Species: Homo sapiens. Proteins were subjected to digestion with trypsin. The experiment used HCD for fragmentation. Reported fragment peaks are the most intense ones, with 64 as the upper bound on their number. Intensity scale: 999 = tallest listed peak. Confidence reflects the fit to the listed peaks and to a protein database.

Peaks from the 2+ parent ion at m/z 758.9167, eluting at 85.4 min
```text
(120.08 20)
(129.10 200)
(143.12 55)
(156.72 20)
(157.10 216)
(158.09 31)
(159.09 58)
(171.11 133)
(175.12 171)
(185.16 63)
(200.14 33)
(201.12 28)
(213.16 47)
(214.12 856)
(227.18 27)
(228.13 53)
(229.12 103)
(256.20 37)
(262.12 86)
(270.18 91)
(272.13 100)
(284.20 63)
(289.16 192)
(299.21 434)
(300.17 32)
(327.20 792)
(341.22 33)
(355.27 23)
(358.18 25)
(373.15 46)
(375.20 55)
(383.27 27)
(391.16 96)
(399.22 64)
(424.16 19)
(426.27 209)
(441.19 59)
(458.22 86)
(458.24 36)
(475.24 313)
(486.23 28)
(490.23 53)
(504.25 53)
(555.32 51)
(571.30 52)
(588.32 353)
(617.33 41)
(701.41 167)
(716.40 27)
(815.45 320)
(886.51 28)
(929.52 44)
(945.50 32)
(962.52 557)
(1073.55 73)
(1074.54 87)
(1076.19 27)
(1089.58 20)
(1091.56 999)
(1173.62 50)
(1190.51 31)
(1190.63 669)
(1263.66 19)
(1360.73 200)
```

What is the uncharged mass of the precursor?
From (m/z − 1.00728) × 2 we get 1515.819 Da.

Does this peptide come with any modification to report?
Yes. Modification entry: carbamylation on the N-terminus.

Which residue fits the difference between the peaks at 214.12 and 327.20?
A gap of 113.08 fits leucine or isoleucine (L/I), residue mass 113.08.

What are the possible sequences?
1) [Carbamyl]-LGLVEFNILWNR (99%)

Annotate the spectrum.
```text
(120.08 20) F immonium
(129.10 200) a1
(143.12 55) internal-GL-CO
(156.72 20) n/a
(157.10 216) b1
(158.09 31) y1-NH3
(159.09 58) W immonium
(171.11 133) internal-GL
(175.12 171) y1
(185.16 63) internal-LV-CO
(200.14 33) internal-NI-CO
(201.12 28) internal-VE-CO
(213.16 47) internal-LV
(214.12 856) b2
(227.18 27) internal-IL
(228.13 53) internal-NI
(229.12 103) internal-VE
(256.20 37) n/a
(262.12 86) internal-FN
(270.18 91) internal-GLV
(272.13 100) y2-NH3
(284.20 63) n/a
(289.16 192) y2
(299.21 434) a3
(300.17 32) internal-LW
(327.20 792) b3
(341.22 33) internal-NIL
(355.27 23) n/a
(358.18 25) n/a
(373.15 46) internal-EFN-H2O
(375.20 55) internal-FNI
(383.27 27) n/a
(391.16 96) internal-EFN
(399.22 64) internal-GLVE
(424.16 19) n/a
(426.27 209) b4
(441.19 59) n/a
(458.22 86) y3-NH3
(458.24 36) n/a
(475.24 313) y3
(486.23 28) n/a
(490.23 53) internal-VEFN
(504.25 53) internal-EFNI
(555.32 51) b5
(571.30 52) y4-NH3
(588.32 353) y4
(617.33 41) n/a
(701.41 167) y5
(716.40 27) n/a
(815.45 320) y6
(886.51 28) n/a
(929.52 44) n/a
(945.50 32) y7-NH3
(962.52 557) y7
(1073.55 73) y8-H2O
(1074.54 87) y8-NH3
(1076.19 27) n/a
(1089.58 20) n/a
(1091.56 999) y8
(1173.62 50) n/a
(1190.51 31) n/a
(1190.63 669) y9
(1263.66 19) n/a
(1360.73 200) y11
```

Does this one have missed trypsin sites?
Missed sites: 0.

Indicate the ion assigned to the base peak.
m/z 1091.56 is labelled y8, which refers to the last 8 residues (EFNILWNR), charge 1+.